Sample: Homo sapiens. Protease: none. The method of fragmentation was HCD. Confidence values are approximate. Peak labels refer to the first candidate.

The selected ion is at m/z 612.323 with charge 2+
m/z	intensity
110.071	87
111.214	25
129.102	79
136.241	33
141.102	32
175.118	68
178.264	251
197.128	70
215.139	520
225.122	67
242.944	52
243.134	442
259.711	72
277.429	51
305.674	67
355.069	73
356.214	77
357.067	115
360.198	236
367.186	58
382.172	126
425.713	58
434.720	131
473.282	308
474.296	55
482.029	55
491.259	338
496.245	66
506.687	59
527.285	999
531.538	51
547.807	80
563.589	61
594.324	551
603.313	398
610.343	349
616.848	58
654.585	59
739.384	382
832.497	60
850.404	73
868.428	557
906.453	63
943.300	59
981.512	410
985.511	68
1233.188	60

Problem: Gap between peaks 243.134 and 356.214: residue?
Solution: The two peaks differ by 113.080; this matches leucine or isoleucine (L/I), residue mass 113.084.

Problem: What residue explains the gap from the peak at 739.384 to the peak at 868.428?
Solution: Gap 129.044: glutamate (E), residue mass 129.043.

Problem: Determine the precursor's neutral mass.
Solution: It comes to 1222.631 Da, via (m/z − 1.00728) × 2.

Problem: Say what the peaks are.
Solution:
y1: 175.118
y3: 360.198
y4: 473.282
y5: 610.343
y5^2: 305.674
y6: 739.384
y7: 868.428
y7^2: 434.720
y8: 981.512
y8^2: 491.259
y9^2: 547.807
b2: 243.134
b3: 356.214
y7-H2O^2: 425.713
b2-H2O: 225.122
a2: 215.139
precursor-H2O^2: 603.313
imm H: 110.071

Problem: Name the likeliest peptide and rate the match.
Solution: EIIEEHLANR
How sure: 0.99
Could also be: nothing close

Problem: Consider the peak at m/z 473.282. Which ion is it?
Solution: The signal at m/z 473.282 is annotated y4: the last 4 residues (LANR), charge 1+.

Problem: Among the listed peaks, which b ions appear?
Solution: b2 and b3.